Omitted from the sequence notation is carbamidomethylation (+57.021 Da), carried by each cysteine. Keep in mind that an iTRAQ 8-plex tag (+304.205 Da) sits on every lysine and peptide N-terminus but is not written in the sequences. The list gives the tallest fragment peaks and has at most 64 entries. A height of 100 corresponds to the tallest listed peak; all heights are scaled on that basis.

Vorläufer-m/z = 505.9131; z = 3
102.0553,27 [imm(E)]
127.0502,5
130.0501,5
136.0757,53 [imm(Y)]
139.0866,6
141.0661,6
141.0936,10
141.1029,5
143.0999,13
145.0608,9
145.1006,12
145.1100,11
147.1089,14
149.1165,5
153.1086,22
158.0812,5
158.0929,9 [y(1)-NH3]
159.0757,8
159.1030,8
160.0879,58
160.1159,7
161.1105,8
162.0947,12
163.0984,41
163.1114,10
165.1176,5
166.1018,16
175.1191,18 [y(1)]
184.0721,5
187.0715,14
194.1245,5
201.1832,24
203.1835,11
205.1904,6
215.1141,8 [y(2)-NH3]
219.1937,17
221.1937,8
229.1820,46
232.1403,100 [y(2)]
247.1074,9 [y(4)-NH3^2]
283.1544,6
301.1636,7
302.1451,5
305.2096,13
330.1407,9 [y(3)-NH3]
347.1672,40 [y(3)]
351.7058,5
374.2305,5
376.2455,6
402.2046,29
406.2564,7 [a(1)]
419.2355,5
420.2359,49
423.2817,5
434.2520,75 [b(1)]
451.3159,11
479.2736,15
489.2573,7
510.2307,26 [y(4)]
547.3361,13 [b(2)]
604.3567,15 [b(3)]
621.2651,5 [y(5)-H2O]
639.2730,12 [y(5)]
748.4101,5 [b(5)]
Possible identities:
1. ELGSGEEYN[Deamidated]GR | near certain
Molecular formula: C56[13C]7H98N17[15N]O25
Error: +1.3 ppm
Matched intensity: 42%
Cleavages seen: 9 of 10
Protein: Chitinase (MAE_26300, B0JIF4)
Residues: 146-156

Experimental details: Sample species: Microcystis aeruginosa. Digested with trypsin. Recorded with HCD fragmentation (instrument: Q Exactive HF).